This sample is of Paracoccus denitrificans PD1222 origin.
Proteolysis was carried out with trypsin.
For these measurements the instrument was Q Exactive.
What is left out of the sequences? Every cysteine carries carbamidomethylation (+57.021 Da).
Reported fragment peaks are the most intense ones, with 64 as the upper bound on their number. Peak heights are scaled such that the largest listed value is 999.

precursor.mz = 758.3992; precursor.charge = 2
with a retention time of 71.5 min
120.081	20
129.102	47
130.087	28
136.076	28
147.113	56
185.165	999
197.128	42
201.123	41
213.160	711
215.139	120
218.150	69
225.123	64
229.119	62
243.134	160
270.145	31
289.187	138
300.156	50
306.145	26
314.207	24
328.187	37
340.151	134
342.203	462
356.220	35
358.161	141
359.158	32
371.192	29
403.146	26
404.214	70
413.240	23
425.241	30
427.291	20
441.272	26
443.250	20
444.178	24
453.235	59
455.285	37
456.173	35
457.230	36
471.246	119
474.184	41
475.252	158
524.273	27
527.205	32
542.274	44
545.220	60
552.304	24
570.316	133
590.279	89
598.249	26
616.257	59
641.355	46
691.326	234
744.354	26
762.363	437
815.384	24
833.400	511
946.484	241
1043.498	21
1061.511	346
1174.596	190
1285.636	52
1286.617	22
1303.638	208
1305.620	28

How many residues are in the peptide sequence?
Length: 15 residues.

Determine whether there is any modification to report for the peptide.
None to report.

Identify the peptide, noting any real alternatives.
VIELDLAATDADAAK - almost certain, 99%

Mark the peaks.
129.102: y(1)-H2O
130.087: y(1)-NH3
147.113: y(1)
185.165: a(2)
201.123: y(2)-NH3
213.160: b(2)
215.139: IE-CO internal
218.150: y(2)
225.123: IE-H2O internal
229.119: LD internal
243.134: IE internal
289.187: y(3)
300.156: DLA internal
314.207: a(3)
340.151: ELD-H2O internal
342.203: b(3)
356.220: IEL internal
358.161: ELD internal
359.158: AATD internal
371.192: DLAA internal
403.146: TDAD internal
404.214: y(4)
413.240: LDLA internal
427.291: a(4)
455.285: b(4)
471.246: IELD internal
475.252: y(5)
552.304: b(5)-H2O
570.316: b(5)
590.279: y(6)
691.326: y(7)
744.354: y(8)-H2O
762.363: y(8)
815.384: y(9)-H2O
833.400: y(9)
946.484: y(10)
1043.498: y(11)-H2O
1061.511: y(11)
1174.596: y(12)
1285.636: y(13)-H2O
1286.617: y(13)-NH3
1303.638: y(13)

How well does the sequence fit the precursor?
Error in ppm: +0.7 (calculated m/z 758.3987).

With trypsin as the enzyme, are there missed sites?
Missed cleavages: none.

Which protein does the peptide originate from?
Phosphoribosylformylglycinamidine synthase subunit PurS (purS, A1B600), residues 41 to 55.